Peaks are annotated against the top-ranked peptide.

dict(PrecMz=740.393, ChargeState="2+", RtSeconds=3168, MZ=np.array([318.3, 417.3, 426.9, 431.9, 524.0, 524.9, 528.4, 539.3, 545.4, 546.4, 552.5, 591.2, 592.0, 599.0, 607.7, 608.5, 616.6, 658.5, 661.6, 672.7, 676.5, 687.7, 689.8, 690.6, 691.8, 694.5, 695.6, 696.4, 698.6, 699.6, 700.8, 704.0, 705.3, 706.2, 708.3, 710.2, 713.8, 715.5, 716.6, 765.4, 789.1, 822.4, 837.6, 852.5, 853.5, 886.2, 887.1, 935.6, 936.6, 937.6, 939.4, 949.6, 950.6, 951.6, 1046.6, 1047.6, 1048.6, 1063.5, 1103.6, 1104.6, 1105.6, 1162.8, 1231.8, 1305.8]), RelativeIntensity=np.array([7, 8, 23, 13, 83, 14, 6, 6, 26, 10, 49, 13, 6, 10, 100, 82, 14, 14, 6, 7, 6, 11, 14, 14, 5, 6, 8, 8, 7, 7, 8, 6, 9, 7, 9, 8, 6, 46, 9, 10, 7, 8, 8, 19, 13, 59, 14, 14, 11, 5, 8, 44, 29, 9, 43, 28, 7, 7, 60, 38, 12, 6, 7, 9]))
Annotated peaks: y9++ 524.0, y10+ 1103.6, y10++ 552.5, y6+ 715.5, y8+ 949.6, y9+ 1046.6, y10+ isotope 1104.6, y8+ isotope 950.6, y9+ isotope 1047.6, y4+ 545.4, y7++ 426.9, y7+ 852.5, b9+ 935.6, y5+ 658.5, y11++ 616.6, y7+ isotope 853.5, b9+ isotope 936.6, y4+ isotope 546.4, b7+ 765.4, b12+ 1305.8, y6+ isotope 716.6, b8+ 822.4, b10+ 1063.5, y2+ 318.3, y6-NH3+ 698.6, y11+ 1231.8, y4-NH3+ 528.4, b11+ 1162.8
Proposed sequence: TFQGPPHGIQVE[Methyl]R
Confidence: 0.85
Lower-ranked matches: anything else (0.15)
Monoisotopic mass: 1478.7630 Da
Explained intensity: 55%

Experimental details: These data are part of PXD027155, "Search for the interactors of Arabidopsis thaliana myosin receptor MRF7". Origin (species): Arabidopsis thaliana. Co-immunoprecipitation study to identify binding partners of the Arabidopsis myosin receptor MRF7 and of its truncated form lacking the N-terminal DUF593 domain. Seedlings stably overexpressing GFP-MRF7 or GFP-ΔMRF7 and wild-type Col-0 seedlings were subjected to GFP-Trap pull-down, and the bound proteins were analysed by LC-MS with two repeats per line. The sample: strain: Col-0; material: whole seedlings; genotype: overexpression of GFP-ΔMRF7 (lacking DUF593); treatment: GFP-Trap pull-down; time: 2 weeks; medium: half-strength MS agar; extract: GFP-Trap co-immunoprecipitate, in-gel trypsin digest. Cleavage enzyme: trypsin. Fragment spectra were generated by CID and measured on LTQ Orbitrap Velos. Fragment m/z values are accurate only to about 0.5.